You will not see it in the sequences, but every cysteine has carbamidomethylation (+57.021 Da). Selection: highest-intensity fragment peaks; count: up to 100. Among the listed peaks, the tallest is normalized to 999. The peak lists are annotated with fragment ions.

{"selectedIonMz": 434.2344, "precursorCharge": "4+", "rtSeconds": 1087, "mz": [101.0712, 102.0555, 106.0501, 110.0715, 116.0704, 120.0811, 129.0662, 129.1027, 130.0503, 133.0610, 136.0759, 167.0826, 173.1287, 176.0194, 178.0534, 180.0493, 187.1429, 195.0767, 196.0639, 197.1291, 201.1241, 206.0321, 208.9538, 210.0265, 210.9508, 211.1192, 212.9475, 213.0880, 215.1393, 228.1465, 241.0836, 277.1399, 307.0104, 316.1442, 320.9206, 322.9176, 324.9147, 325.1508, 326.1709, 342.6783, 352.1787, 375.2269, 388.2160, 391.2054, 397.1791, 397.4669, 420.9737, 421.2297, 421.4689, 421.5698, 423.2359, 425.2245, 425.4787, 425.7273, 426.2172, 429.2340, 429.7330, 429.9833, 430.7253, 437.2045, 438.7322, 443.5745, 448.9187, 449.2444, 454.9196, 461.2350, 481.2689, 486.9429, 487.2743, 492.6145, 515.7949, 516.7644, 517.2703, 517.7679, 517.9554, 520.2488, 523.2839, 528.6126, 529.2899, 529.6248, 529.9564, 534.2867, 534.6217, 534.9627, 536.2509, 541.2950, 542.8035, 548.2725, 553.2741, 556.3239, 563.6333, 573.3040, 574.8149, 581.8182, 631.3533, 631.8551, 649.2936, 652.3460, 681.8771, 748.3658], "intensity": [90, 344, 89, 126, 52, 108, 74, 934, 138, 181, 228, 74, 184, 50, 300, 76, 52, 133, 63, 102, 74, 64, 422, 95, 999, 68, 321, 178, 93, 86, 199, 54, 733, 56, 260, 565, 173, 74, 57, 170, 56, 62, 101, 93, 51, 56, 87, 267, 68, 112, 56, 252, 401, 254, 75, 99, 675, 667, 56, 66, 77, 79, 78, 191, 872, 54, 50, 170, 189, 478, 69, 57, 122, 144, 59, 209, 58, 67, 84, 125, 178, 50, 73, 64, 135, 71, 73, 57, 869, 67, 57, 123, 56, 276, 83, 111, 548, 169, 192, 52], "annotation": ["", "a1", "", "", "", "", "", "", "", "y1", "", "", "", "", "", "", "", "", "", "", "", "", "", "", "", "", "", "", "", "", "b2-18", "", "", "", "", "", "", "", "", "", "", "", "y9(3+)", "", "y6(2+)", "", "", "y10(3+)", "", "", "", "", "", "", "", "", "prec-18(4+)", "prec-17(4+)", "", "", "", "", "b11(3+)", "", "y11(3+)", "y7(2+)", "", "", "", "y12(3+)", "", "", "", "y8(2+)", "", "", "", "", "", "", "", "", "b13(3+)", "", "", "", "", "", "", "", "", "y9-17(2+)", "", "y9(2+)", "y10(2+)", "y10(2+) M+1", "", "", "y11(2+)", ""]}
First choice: EELTVKIKCDKEKN (confidence 99%)
Elemental formula: C73H128N20O26S; Calculated mass: 1732.9029 Da; Cleavages seen: 9 of 13; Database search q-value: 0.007; From protein: Endoplasmin (HSP90B1, P14625); Residues: 130-143; Neutral mass: 1732.908 Da; Residues whose order the peaks leave open: C9-K11, E12-K13

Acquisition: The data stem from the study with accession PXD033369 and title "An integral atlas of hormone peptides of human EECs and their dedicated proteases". Origin (species): Homo sapiens. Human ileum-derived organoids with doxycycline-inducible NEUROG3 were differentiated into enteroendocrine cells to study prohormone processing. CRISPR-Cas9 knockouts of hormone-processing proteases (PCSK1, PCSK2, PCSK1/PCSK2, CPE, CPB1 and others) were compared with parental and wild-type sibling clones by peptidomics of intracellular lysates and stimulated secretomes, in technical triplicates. Recorded for this sample: genotype: wild type. Undigested sample; no protease applied. Spectra were acquired on Orbitrap Exploris 480.